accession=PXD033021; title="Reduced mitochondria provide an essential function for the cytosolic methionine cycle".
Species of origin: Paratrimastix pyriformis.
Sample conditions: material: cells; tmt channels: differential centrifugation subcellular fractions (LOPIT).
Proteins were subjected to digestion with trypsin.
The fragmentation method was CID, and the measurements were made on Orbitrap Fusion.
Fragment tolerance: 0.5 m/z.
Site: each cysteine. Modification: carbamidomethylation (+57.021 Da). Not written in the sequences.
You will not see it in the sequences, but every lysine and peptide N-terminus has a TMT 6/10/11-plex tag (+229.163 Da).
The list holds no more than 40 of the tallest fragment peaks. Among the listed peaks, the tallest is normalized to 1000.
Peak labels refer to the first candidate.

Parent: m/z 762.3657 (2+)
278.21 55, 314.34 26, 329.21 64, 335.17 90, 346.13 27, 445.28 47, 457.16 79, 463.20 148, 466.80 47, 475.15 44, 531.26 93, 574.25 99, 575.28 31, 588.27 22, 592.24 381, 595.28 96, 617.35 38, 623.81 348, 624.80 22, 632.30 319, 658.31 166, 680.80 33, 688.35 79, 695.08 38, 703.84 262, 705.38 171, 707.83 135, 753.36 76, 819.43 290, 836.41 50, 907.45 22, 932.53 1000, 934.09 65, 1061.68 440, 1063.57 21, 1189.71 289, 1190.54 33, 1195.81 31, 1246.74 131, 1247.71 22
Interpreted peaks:
| m/z | ion |
|---|---|
| 278.21 | y2 |
| 329.21 | b1 |
| 335.17 | y3 |
| 445.28 | y4-18 |
| 463.20 | y4 |
| 574.25 | y5-18 |
| 592.24 | y5 |
| 617.35 | b3 |
| 705.38 | y6 |
| 753.36 | parent-18^2+ |
| 819.43 | b5 |
| 836.41 | y7 |
| 907.45 | y8 |
| 932.53 | b6 |
| 1061.68 | b7 |
| 1189.71 | b8 |
| 1190.54 | b8 13C |
| 1246.74 | b9 |
| 1247.71 | b9 13C |
Possible peptides:
1. VCQAMIEQGCV (prob. 99%)
PTMs: only the fixed ones | Chemical formula: C59[13C]4H107N16[15N]O20S3 | Calculated monoisotopic mass: 1522.7145 Da | Error: +1.5 ppm | Matched intensity: 63% | Bonds covered: 8 of 10 | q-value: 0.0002 | Organism: Paratrimastix pyriformis | Order taken from the database: C2-Q3, C10-V11